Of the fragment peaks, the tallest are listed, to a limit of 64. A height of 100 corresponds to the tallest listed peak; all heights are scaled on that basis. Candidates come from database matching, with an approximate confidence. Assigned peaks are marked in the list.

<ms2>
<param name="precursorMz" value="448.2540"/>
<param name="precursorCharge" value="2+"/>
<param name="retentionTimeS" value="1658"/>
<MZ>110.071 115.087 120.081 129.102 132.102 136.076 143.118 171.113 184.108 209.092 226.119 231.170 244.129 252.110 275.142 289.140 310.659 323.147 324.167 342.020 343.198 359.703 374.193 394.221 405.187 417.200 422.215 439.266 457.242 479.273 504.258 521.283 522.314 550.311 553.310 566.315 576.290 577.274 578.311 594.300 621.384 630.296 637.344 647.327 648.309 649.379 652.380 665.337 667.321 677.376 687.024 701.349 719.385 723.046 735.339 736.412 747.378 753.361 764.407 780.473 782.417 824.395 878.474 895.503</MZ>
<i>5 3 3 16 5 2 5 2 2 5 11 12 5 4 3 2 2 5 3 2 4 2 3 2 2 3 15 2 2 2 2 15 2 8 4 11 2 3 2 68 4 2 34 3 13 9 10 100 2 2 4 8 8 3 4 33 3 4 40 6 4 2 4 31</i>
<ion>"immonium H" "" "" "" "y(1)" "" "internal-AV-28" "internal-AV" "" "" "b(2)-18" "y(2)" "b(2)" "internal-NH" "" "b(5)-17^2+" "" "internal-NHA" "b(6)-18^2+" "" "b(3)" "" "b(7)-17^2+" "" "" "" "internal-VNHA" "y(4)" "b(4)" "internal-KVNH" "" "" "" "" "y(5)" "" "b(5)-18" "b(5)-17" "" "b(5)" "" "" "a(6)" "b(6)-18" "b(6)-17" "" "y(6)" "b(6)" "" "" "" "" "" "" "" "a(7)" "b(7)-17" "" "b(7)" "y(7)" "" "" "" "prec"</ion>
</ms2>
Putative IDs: {"DKVNHAVL": 0.99}
Molecular formula: C39H66N12O12; Monoisotopic mass: 894.4923 Da; Precursor mass error: +1.3 ppm; Share of listed intensity explained: 75%; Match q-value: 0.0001; Organism: Homo sapiens

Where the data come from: Sample origin: Homo sapiens. Conditions of this sample: material: primary tumor tissue (colon); clinical group: colorectal adenocarcinoma; extract: HLA class I peptides (W6/32 immunoprecipitation). Was there a digestion step? No, the peptides were measured without protease treatment. Measured on Orbitrap Ascend.